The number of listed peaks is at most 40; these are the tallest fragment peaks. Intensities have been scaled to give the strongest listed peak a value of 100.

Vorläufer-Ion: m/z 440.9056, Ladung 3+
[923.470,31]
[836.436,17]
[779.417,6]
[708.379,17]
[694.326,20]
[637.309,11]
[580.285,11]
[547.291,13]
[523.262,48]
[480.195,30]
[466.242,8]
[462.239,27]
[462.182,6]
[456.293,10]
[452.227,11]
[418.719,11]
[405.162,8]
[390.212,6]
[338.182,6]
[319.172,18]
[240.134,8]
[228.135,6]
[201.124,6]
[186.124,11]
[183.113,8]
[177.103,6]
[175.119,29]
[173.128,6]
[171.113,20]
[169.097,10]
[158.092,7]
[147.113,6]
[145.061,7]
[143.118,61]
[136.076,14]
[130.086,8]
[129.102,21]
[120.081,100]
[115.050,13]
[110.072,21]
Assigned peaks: 175.119 is y1 +R, 338.182 is y2 +Y, 452.227 is y3 +N, 523.262 is y4 +A, 708.379 is y5 +K[Carbamidomethyl], 779.417 is y6 +A, 390.212 is y6^2, 836.436 is y7 +G, 418.719 is y7^2, 923.470 is y8 +S, 462.239 is y8^2, 547.291 is y10^2 +GL, 115.050 is b2 +GG, 228.135 is b3 +L, 158.092 is y1-NH3, 136.076 is Imm-Y
Candidate sequences:
* GGLGLSGAK[Carbamidomethyl]ANYR (75%)
* other (25%)
Observed mass: 1319.695 Da

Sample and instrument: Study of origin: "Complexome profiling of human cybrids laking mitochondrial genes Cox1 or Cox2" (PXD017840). This one is from Homo sapiens. Recorded for this sample: run type: fraction series; strain: 143B osteosarcoma-derived cybrid; genotype: lacking mitochondrial MT-CO2 (Cox2); extract: blue-native gel slice, in-gel tryptic digest; fraction: 31. The proteins underwent trypsin digestion. Tandem mass spectra were obtained on Q Exactive by means of HCD fragmentation.